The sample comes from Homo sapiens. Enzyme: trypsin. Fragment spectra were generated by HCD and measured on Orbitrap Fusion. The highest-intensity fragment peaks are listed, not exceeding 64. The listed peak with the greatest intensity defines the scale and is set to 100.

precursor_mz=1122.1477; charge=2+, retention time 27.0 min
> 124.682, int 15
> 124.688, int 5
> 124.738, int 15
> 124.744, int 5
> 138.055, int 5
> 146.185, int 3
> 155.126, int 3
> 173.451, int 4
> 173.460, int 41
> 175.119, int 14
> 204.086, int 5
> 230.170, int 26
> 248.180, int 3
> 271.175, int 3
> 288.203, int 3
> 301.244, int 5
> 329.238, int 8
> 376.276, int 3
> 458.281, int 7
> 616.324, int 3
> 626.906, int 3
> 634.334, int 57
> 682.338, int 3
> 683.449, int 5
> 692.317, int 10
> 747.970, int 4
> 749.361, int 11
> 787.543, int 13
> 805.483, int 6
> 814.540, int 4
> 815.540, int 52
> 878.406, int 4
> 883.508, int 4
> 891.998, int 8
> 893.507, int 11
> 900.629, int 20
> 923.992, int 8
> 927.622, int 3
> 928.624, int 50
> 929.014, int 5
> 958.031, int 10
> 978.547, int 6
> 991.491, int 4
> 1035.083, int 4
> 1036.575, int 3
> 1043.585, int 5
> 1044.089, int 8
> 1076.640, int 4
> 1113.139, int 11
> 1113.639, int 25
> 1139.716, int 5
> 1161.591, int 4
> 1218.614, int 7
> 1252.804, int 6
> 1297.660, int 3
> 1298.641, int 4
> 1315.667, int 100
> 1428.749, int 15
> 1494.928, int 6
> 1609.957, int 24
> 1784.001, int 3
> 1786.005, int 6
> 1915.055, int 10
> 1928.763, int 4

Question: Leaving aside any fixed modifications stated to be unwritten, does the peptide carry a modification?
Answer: Yes, the peptide bears a TMT 6/10/11-plex tag on the N-terminus, a TMT 6/10/11-plex tag on K3 and carbamidomethylation on C13.

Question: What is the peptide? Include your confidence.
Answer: [TMT6plex]-VEK[TMT6plex]IPGGIIEDSC[Carbamidomethyl]VLR [confident]

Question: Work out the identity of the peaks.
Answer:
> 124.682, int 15 [unknown]
> 124.688, int 5 [unknown]
> 124.738, int 15 [unknown]
> 124.744, int 5 [unknown]
> 138.055, int 5 [unknown]
> 146.185, int 3 [unknown]
> 155.126, int 3 [unknown]
> 173.451, int 4 [unknown]
> 173.460, int 41 [unknown]
> 175.119, int 14 [y1]
> 204.086, int 5 [unknown]
> 230.170, int 26 [intact tag]
> 248.180, int 3 [unknown]
> 271.175, int 3 [y2-NH3]
> 288.203, int 3 [y2]
> 301.244, int 5 [a1]
> 329.238, int 8 [b1]
> 376.276, int 3 [unknown]
> 458.281, int 7 [b2]
> 616.324, int 3 [y5-H2O]
> 626.906, int 3 [b8++]
> 634.334, int 57 [y5]
> 682.338, int 3 [unknown]
> 683.449, int 5 [b9++]
> 692.317, int 10 [unknown]
> 747.970, int 4 [b10++]
> 749.361, int 11 [y6]
> 787.543, int 13 [a3]
> 805.483, int 6 [b11++]
> 814.540, int 4 [unknown]
> 815.540, int 52 [b3]
> 878.406, int 4 [y7]
> 883.508, int 4 [unknown]
> 891.998, int 8 [unknown]
> 893.507, int 11 [y14++]
> 900.629, int 20 [a4]
> 923.992, int 8 [unknown]
> 927.622, int 3 [unknown]
> 928.624, int 50 [b4]
> 929.014, int 5 [b13++]
> 958.031, int 10 [y15++]
> 978.547, int 6 [b14++]
> 991.491, int 4 [y8]
> 1035.083, int 4 [b15++]
> 1036.575, int 3 [unknown]
> 1043.585, int 5 [unknown]
> 1044.089, int 8 [unknown]
> 1076.640, int 4 [unknown]
> 1113.139, int 11 [precursor-H2O++]
> 1113.639, int 25 [precursor-NH3++]
> 1139.716, int 5 [b7]
> 1161.591, int 4 [y10]
> 1218.614, int 7 [y11]
> 1252.804, int 6 [b8]
> 1297.660, int 3 [y12-H2O]
> 1298.641, int 4 [y12-NH3]
> 1315.667, int 100 [y12]
> 1428.749, int 15 [y13]
> 1494.928, int 6 [b10]
> 1609.957, int 24 [b11]
> 1784.001, int 3 [unknown]
> 1786.005, int 6 [y14]
> 1915.055, int 10 [y15]
> 1928.763, int 4 [unknown]

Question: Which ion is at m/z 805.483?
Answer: The peak at m/z 805.483 belongs to b11++, i.e. the first 11 residues (VEKIPGGIIED), charge 2+.

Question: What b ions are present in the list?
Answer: b1, b2, b3, b4, b7, b8, b9, b10, b11, b13, b14 and b15.